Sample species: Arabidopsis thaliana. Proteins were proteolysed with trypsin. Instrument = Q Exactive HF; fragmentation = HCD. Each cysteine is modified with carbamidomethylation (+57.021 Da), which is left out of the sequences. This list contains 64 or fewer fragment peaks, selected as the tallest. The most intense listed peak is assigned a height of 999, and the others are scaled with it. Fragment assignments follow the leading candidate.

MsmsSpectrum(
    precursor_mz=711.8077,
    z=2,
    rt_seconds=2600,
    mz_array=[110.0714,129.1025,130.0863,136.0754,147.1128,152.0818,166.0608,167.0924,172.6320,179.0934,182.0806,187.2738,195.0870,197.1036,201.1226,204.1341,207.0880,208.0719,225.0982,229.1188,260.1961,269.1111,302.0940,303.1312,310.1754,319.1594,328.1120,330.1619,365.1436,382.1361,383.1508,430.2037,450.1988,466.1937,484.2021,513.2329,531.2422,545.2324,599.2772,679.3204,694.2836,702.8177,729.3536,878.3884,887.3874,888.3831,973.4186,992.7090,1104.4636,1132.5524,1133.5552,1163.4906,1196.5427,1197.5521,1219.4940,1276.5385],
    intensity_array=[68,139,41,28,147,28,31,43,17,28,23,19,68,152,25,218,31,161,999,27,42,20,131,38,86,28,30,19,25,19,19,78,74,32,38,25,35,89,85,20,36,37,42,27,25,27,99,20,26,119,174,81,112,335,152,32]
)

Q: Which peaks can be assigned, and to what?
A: 147.1128 (y1+); 204.1341 (y2+); 319.1594 (y3+); 450.1988 (y4+); 694.2836 (y6+); 878.3884 (y8+); 430.2037 (b4+); 545.2324 (b5+); 729.3536 (b7+); 973.4186 (b9+); 1104.4636 (b10+); 1219.4940 (b11+); 129.1025 (y1-H2O+); 130.0863 (y1-NH3+); 702.8177 (parent-H2O++)

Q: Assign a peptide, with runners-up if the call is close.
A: RSADDAIEDMDGK (fairly high)

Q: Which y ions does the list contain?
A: y1, y2, y3, y4, y6 and y8.

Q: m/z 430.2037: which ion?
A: mz=430.2037; ion=b4+; description=the first 4 residues (RSAD), charge 1+

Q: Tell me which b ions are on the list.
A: b4, b5, b7, b9, b10 and b11.

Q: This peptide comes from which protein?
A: RRM domain-containing protein (At5g19960, A0A654G2T6), residues 58 to 70; it is shared, with other genes numbering 3.